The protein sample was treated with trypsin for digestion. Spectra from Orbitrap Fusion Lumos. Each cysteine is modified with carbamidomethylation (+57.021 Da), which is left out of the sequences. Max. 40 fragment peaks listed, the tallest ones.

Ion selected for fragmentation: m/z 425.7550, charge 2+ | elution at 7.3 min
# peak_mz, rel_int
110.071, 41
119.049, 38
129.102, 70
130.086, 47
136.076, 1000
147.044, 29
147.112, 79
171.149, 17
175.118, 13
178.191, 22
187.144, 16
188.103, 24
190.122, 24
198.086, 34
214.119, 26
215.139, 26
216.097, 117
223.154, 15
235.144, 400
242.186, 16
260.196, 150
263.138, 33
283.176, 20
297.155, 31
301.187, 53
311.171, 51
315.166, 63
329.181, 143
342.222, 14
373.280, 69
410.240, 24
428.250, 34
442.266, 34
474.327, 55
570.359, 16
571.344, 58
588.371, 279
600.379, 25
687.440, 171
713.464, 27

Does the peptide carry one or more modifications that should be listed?
The answer is no.

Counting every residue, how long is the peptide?
It has 7 residues.

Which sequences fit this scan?
YVNTLLK
Posterior probability: 99%
Other possibilities: n/a

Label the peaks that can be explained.
129.102: y1-H2O
130.086: y1-NH3
136.076: immonium Y
147.112: y1
187.144: internal TL-CO
188.103: internal NT-CO
198.086: internal NT-H2O
214.119: internal VN
215.139: internal TL
216.097: internal NT
235.144: a2
242.186: y2-H2O
260.196: y2
263.138: b2
297.155: internal VNT-H2O
311.171: internal NTL-H2O
315.166: internal VNT
329.181: internal NTL
373.280: y3
428.250: internal VNTL
442.266: internal NTLL
474.327: y4
570.359: y5-H2O
571.344: y5-NH3
588.371: y5
687.440: y6

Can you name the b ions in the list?
b2.